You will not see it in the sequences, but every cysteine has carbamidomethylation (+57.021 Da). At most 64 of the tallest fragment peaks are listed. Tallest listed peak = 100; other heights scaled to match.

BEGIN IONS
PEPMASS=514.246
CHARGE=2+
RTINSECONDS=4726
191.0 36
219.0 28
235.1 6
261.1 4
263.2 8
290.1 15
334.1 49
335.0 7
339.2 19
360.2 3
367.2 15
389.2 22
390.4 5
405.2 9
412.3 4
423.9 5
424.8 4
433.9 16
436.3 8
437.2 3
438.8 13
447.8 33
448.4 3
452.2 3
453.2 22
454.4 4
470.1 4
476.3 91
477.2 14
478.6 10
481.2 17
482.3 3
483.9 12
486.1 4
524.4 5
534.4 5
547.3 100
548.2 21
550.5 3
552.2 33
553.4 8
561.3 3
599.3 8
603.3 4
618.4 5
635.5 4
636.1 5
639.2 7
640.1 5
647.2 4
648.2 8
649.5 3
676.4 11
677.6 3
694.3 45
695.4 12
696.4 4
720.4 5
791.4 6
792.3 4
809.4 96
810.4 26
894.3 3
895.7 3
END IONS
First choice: AFDFASVRD
How sure: 0.99
Modified residues: none
Chemical formula: C46H66N12O15
Calculated mass: 1026.4771 Da
Share of listed intensity explained: 75%
From protein: Sulfite reductase [NADPH] subunit beta (sir1, Q1K9C2)
Position in protein: 128-136
Taxon: Schizosaccharomyces pombe
Measured neutral mass: 1026.477 Da
Peptide ends: one end was not made by the enzyme
Stretches of unproven order: A1-F2
Identified fragments: 290.1 [y2+]; 389.2 [y3+]; 476.3 [y4+]; 547.3 [y5+]; 694.3 [y6+]; 809.4 [y7+]; 405.2 [y7++]; 219.0 [b2+]; 334.1 [b3+]; 481.2 [b4+]; 552.2 [b5+]; 639.2 [b6+]; 447.8 [b8++]; 676.4 [y6-H2O+]; 791.4 [y7-H2O+]; 720.4 [b7-H2O+]; 191.0 [a2+]; 453.2 [a4+]; 390.4 [y3+ M+1]; 477.2 [y4+ M+1]; 482.3 [b4+ M+1]; 548.2 [y5+ M+1]; 553.4 [b5+ M+1]; 695.4 [y6+ M+1]; 810.4 [y7+ M+1]

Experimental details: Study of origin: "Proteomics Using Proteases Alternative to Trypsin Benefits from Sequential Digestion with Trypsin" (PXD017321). Organism(s): Schizosaccharomyces pombe OY26. The sample: strain: oy26; material: whole cell lysate; extract: in-gel digest with GluC. Digestion of the proteins employed Glu-C. The instrument was LTQ Orbitrap Elite, and the fragmentation method was CID. Fragments were measured at unit resolution, so match them within 0.5 m/z.